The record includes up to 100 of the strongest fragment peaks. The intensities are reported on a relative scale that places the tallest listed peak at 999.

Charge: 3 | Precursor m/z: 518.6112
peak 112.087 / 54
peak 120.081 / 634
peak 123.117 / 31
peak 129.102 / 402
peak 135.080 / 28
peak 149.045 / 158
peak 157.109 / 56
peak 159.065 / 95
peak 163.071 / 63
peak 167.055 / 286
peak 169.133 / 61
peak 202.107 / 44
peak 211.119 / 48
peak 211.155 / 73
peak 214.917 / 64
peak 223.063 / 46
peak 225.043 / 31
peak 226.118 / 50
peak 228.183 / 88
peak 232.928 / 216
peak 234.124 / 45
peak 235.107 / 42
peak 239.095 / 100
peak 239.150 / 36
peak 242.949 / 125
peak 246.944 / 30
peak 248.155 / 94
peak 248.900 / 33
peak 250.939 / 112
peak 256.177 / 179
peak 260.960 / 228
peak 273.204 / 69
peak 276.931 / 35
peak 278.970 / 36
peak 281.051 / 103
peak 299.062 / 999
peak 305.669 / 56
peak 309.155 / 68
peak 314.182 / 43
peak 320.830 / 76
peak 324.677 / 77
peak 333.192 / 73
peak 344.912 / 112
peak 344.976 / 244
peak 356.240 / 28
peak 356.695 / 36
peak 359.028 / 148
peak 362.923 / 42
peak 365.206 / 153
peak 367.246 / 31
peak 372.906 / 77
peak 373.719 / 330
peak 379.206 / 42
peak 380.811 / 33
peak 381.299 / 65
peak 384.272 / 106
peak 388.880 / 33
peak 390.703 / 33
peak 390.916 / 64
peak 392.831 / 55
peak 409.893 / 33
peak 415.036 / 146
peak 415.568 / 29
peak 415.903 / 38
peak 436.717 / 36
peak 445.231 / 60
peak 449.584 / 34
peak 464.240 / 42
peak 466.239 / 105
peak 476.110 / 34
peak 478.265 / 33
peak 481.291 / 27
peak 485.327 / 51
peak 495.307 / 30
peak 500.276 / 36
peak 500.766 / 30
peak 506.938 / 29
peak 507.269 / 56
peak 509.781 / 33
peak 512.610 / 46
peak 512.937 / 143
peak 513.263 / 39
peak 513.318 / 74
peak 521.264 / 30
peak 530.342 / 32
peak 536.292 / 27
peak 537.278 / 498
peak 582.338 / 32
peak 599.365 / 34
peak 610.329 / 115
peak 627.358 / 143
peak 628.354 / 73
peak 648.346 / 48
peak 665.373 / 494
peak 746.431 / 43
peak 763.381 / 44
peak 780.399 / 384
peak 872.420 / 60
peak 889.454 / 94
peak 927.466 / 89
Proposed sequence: RVKENFDKARFSG - 0.99
PTMs: none
Calculated monoisotopic mass: 1552.8110 Da
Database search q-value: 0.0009
Species: Homo sapiens
Order not shown by the fragments: R1-V2, R10-F11, S12-G13
Annotated peaks: [(120.081, "b2-NH3++"), (537.278, "y5+"), (665.373, "y6+"), (780.399, "y7+"), (256.177, "b2+"), (512.937, "p-NH3+++"), (627.358, "b5+"), (610.329, "b5-NH3+"), (384.272, "b3+"), (466.239, "y4+"), (248.155, "b4-H2O++"), (889.454, "b7+"), (927.466, "y8+"), (228.183, "a2+"), (324.677, "y6-NH3++"), (513.318, "b4+"), (333.192, "y6++"), (163.071, "y2+"), (872.420, "b7-NH3+"), (445.231, "b7++"), (305.669, "b5-NH3++"), (112.087, "imm. R-NH3"), (648.346, "y6-NH3+"), (512.610, "p-H2O+++"), (763.381, "y7-NH3+"), (314.182, "b5++"), (379.206, "b6-NH3++"), (464.240, "y8++"), (235.107, "int FS"), (500.276, "b8-H2O++"), (239.150, "b2-NH3+"), (436.717, "b7-NH3++"), (599.365, "a5+"), (390.703, "y7++"), (367.246, "b3-NH3+"), (495.307, "b4-H2O+"), (500.766, "b8-NH3++"), (521.264, "y9++"), (356.240, "int KAR")]

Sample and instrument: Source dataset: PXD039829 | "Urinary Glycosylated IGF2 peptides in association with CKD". The material is from Homo sapiens. Experimental condition: material: urine; method: CE-MS/MS, Orbitrap Velos, positive mode, HCD. The spectra come from peptides that were not subjected to protease digestion.